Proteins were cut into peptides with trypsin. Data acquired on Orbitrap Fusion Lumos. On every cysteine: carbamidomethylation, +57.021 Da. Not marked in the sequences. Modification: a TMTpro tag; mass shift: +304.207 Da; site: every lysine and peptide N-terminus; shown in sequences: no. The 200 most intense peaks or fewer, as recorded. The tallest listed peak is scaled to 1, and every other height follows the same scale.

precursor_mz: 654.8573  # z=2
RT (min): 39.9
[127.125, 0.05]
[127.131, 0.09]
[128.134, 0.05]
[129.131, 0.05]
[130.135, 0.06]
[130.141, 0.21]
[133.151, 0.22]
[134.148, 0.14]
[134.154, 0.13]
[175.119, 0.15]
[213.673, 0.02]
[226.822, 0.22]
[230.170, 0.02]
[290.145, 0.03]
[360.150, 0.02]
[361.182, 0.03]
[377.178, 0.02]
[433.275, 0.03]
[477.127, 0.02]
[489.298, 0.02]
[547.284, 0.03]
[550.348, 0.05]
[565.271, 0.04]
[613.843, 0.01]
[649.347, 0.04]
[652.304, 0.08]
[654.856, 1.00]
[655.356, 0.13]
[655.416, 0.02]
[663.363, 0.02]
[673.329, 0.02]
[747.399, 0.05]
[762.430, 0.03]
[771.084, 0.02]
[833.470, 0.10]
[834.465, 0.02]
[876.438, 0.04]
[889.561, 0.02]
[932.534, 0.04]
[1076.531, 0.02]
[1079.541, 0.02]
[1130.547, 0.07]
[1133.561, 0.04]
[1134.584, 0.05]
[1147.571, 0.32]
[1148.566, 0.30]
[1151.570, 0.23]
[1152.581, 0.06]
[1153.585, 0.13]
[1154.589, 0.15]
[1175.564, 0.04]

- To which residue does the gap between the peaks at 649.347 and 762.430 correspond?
  The two peaks differ by 113.083; this matches leucine or isoleucine (L/I), residue mass 113.084.

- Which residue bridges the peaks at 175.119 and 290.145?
  A residue mass of 115.027, that of aspartate (D), matches the observed gap of 115.026.

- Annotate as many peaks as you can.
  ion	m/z
tag reporter	127.13
tag reporter	127.13
tag reporter	128.13
tag reporter	129.13
tag reporter	130.14
tag reporter	130.14
tag reporter	133.15
tag reporter	134.15
tag reporter	134.15
y1	175.12
y2	290.15
y3-NH3	360.15
y3	377.18
b1	433.28
y5	547.28
b3	649.35
p^2+	654.86
p^2+ 13C	655.36
y7	747.40
b4	762.43
b5	833.47
y8	876.44
b6	932.53
b8	1134.58

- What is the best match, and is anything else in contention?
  {"QESLAVSDR": "99%"}

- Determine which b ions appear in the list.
  b1, b3, b4, b5, b6 and b8.

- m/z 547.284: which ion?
  The peak at m/z 547.284 belongs to y5, i.e. the last 5 residues (AVSDR), charge 1+.